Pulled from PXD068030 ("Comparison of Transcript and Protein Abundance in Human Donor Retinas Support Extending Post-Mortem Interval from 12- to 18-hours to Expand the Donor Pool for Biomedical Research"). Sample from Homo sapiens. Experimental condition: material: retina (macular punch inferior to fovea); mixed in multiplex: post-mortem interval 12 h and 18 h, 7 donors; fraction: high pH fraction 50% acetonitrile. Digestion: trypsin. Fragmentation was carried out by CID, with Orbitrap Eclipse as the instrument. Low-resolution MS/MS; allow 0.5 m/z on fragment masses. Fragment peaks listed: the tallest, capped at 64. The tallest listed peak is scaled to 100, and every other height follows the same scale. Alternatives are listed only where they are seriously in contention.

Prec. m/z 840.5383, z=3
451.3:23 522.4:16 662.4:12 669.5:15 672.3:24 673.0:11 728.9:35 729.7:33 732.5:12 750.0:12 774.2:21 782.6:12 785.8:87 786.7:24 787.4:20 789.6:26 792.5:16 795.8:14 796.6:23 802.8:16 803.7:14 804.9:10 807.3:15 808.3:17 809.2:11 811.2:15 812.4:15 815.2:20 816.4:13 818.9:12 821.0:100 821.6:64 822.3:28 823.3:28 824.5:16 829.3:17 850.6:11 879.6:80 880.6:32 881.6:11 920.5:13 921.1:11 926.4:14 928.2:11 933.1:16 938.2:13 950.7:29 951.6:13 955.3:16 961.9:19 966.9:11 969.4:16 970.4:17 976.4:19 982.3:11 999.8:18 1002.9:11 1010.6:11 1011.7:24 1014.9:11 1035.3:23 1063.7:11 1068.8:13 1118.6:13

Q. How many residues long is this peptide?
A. A total of 15 residues.

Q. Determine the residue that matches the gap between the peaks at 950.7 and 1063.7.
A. The spacing of 113.0 matches leucine or isoleucine (L/I), whose residue mass is 113.1.

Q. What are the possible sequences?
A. (tmtpro)-K(tmtpro)IPPPMAIIAPLFAK(tmtpro) [near certain]

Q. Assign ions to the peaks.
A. {"y1": 451.3, "y2": 522.4, "y3": 669.5, "y4": 782.6, "y5": 879.6, "y6": 950.7, "y7": 1063.7, "b2": 850.6, "b8^2": 728.9, "b9^2": 785.8, "b10^2": 821.0, "b12^2": 926.4, "b13^2": 999.8, "b14^2": 1035.3, "y5+i": 880.6, "y6+i": 951.6}

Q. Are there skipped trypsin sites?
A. 1, C-terminal to K1.

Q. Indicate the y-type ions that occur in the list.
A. y1, y2, y3, y4, y5, y6 and y7.